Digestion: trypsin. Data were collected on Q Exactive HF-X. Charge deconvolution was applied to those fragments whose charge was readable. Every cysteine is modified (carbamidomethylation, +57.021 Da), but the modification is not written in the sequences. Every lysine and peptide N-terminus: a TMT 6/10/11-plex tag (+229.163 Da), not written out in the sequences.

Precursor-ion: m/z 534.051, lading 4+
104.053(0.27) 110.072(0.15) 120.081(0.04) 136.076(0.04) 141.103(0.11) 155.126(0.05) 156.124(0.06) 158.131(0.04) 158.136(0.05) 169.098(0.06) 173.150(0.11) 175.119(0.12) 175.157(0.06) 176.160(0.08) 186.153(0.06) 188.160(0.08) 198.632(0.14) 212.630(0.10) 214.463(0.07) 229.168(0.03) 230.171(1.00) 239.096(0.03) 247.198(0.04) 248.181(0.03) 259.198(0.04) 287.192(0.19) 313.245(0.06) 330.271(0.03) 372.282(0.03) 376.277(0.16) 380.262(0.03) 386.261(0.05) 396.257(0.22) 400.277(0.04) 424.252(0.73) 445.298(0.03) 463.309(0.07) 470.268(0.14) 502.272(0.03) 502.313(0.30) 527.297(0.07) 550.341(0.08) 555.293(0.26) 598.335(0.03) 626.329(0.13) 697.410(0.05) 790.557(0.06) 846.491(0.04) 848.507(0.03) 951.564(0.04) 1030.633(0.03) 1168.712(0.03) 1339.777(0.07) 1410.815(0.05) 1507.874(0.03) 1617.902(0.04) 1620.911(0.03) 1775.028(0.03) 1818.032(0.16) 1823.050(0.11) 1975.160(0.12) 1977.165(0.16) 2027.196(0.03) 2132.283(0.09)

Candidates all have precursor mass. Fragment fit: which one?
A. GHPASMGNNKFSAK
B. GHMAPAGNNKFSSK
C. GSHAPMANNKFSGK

Answer: B
Match counts for b and y ions: 4 for A, 13 for B and 2 for C.

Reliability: 99%
Fragment assignments: y1 376.277; y2 463.309; y3 550.341; y4 697.410; y6 1168.712; y8 1339.777; y9 1410.815; y10 1507.874; b1 287.192; b2 424.252; b2^2 212.630; b3 555.293; b4 626.329; y2-18 445.298; a1 259.198; a2 396.257; a3 527.297; a4 598.335; int AP-28 141.103; int AP 169.098; imm. M 104.053; imm. H 110.072; imm. F 120.081; tag ion 230.171